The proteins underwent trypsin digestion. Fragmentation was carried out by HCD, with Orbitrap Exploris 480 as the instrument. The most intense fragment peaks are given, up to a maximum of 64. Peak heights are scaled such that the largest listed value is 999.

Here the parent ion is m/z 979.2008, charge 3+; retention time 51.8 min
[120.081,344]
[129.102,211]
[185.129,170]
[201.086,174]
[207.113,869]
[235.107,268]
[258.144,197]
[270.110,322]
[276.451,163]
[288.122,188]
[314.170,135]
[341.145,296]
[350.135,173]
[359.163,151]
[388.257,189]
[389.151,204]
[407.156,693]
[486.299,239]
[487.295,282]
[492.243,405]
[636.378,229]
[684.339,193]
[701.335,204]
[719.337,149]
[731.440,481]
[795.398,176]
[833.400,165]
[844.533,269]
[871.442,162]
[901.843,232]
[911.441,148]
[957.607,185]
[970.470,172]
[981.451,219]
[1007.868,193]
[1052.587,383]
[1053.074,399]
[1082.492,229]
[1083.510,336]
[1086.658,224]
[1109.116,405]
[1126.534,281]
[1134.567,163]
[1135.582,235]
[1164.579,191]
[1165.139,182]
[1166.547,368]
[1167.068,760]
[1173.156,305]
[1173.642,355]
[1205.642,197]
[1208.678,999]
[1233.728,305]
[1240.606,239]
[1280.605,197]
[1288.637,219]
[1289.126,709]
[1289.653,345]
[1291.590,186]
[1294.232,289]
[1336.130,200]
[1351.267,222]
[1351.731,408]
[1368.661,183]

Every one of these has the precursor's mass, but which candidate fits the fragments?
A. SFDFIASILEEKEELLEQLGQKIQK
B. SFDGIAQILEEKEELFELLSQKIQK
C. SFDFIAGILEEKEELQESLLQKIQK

SFDGIAQILEEKEELFELLSQKIQK, candidate B. Matched b and y ions per candidate: 3 for A, 15 for B and 5 for C.

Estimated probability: 0.99
Fragment annotation:
ion	m/z
y(20)^2+	1208.678
a(2)	207.113
b(4)	407.156
y(6)	731.440
y(18)^2+	1109.116
y(17)^2+	1052.587
imm F	120.081
y(19)^2+	1173.156
y(10)	1233.728
y(7)	844.533
b(2)	235.107
y(9)	1086.658
y(1)-H2O	129.102
b(7)-H2O	701.335
b(4)-H2O	389.151
y(2)-NH3	258.144
y(3)	388.257
y(8)	957.607
b(14)^2+	795.398
b(3)	350.135
b(7)	719.337